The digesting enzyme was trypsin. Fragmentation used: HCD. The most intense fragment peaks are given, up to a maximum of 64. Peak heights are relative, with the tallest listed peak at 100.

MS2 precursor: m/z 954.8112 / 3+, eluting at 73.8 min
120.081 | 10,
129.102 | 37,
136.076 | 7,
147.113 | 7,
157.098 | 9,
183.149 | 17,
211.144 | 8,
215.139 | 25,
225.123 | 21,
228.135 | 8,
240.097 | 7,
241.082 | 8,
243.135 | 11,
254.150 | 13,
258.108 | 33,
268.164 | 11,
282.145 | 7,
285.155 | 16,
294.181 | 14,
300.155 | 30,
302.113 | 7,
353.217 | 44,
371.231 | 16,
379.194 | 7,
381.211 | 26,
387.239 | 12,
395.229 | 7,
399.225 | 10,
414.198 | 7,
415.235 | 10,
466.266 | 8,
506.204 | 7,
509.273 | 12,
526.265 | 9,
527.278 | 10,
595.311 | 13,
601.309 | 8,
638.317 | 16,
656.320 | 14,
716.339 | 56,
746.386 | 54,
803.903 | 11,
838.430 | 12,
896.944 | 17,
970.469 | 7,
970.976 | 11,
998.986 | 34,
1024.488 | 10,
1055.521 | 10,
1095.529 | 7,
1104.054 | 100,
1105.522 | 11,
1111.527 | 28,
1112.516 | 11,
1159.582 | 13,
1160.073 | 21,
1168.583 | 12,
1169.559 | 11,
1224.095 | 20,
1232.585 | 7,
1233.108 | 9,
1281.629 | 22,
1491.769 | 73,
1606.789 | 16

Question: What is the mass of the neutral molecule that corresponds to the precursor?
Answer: 2861.412 Da, found by subtracting 1.00728 from the m/z and multiplying the difference by 3.

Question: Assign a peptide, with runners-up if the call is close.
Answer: ELGVQEPIGFWDPLGLSADKDEATFK
Posterior probability: 99%

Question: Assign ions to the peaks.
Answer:
m/z 1104.054: y20(2+)
m/z 1491.769: y14
m/z 716.339: internal PIGFWD
m/z 746.386: y14(2+)
m/z 129.102: y1-H2O
m/z 998.986: y18(2+)
m/z 258.108: internal QE
m/z 300.155: b3
m/z 1111.527: y10
m/z 381.211: b4-H2O
m/z 215.139: a2
m/z 1281.629: y12
m/z 1160.073: y21-NH3(2+)
m/z 225.123: b2-H2O
m/z 1224.095: y22-NH3(2+)
m/z 183.149: internal PI-CO
m/z 896.944: y16(2+)
m/z 371.231: a4
m/z 1606.789: y15
m/z 638.317: b6-H2O
m/z 285.155: internal GVQ
m/z 294.181: y2
m/z 656.320: b6
m/z 595.311: y5
m/z 1159.582: y21-H2O(2+)
m/z 1168.583: y21(2+)
m/z 509.273: b5-H2O
m/z 838.430: y7
m/z 803.903: y15(2+)
m/z 970.976: y17(2+) iso1
m/z 268.164: internal PIG
m/z 243.135: b2
m/z 1024.488: y9
m/z 1055.521: y19(2+)
m/z 120.081: F immonium
m/z 399.225: b4
m/z 415.235: internal PIGF
m/z 527.278: b5
m/z 157.098: internal GV
m/z 466.266: y4
m/z 601.309: internal PIGFW
m/z 228.135: internal VQ
m/z 211.144: internal PI
m/z 240.097: internal QE-H2O
m/z 506.204: internal GFWD
m/z 395.229: y3
m/z 302.113: internal WD
m/z 970.469: y17(2+)
m/z 282.145: b3-H2O
m/z 414.198: internal GVQE
m/z 1095.529: y20-NH3(2+)
m/z 147.113: y1

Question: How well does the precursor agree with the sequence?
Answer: The error is -0.2 ppm relative to the theoretical m/z of 954.8114.